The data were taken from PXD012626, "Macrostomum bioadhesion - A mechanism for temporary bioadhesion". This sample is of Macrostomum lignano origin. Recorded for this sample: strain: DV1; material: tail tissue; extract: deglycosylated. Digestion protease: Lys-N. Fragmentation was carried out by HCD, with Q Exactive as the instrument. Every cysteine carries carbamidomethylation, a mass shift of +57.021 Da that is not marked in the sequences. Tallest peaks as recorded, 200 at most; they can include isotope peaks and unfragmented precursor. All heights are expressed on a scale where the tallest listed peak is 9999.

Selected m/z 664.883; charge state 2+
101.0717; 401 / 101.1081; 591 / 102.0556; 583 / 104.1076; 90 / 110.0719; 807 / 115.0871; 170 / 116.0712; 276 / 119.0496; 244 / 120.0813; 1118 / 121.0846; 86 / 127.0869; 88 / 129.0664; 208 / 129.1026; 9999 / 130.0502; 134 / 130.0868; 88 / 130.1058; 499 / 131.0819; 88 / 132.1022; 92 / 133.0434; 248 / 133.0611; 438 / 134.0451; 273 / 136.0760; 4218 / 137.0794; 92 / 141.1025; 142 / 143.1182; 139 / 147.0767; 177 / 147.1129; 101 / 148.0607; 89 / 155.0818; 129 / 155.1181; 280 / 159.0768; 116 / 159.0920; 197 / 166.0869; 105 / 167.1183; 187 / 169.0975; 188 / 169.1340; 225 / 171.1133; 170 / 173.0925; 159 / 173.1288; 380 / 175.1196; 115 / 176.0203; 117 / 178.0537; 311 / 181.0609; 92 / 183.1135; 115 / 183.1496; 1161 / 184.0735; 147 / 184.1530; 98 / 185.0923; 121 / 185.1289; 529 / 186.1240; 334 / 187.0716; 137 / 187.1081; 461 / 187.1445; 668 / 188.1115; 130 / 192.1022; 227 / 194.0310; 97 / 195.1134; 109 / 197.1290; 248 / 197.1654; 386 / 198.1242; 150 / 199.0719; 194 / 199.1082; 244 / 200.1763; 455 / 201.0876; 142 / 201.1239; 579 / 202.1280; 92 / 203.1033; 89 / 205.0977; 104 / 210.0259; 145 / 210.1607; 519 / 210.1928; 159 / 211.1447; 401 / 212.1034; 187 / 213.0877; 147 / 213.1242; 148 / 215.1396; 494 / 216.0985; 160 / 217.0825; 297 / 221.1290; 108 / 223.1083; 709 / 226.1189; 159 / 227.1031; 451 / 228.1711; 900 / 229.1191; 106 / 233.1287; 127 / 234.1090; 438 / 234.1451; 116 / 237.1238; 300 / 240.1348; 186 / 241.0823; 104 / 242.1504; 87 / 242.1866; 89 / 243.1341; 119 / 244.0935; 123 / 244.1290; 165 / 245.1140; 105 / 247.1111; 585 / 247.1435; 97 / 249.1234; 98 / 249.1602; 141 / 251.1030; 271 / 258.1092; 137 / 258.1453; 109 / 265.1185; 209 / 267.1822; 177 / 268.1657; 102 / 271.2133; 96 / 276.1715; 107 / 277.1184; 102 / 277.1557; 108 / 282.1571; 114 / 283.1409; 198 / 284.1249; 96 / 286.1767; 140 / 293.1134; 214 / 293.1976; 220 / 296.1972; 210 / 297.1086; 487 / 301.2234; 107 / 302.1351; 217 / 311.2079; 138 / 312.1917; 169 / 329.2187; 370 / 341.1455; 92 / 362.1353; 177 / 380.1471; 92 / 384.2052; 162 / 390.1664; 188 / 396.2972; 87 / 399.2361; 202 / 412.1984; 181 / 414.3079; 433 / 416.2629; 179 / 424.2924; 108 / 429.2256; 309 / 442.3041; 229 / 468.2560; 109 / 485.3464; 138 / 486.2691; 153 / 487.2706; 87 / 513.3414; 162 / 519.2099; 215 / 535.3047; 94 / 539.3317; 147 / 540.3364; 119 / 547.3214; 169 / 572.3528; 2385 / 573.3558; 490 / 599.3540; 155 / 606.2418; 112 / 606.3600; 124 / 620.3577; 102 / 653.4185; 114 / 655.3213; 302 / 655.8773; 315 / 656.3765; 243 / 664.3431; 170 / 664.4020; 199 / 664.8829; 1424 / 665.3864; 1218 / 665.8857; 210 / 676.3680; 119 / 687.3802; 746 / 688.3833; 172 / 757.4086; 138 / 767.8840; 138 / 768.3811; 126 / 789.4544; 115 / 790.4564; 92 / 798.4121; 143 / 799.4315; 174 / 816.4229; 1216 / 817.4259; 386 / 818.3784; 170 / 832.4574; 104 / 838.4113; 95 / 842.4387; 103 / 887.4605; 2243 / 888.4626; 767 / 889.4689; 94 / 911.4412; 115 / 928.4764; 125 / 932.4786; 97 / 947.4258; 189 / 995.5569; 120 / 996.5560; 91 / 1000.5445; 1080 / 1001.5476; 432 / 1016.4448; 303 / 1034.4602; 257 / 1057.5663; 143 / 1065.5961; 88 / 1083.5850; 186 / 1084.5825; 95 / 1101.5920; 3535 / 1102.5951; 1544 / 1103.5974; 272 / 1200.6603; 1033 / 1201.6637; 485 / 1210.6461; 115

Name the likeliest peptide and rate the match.
KVTLAEDGVRGLA
How sure: firm, 99%

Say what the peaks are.
416.26 y4
572.35 y6
687.38 y7
816.42 y8
887.46 y9
1000.54 y10
1101.59 y11
1200.66 y12
228.17 b2
329.22 b3
442.30 b4
513.34 b5
757.41 b7
535.30 b10²⁺
620.36 b12²⁺
185.13 y2-H2O
242.15 y3-H2O
399.24 y4-NH3
798.41 y8-H2O
1083.59 y11-H2O
210.16 b2-H2O
211.14 b2-NH3
311.21 b3-H2O
312.19 b3-NH3
424.29 b4-H2O
101.11 a1
200.18 a2
301.22 a3
414.31 a4
485.35 a5
655.88 parent-H2O²⁺
664.88 parent²⁺
268.17 int. TLA-H2O
286.18 int. TLA
102.06 imm. E
573.36 y6 M+1
656.38 parent-H2O²⁺ M+1
665.39 parent²⁺ M+1
665.89 parent²⁺ M+2
688.38 y7 M+1
817.43 y8 M+1
888.46 y9 M+1
889.47 y9 M+2
1001.55 y10 M+1
1084.58 y11-H2O M+1
1102.60 y11 M+1
1103.60 y11 M+2
1201.66 y12 M+1
Another precursor seems to contribute: KWNPEYESYD [z=2] - y1 134.05, y2 297.11, b3 429.23, b5 655.32, b7 947.43, b8 1034.46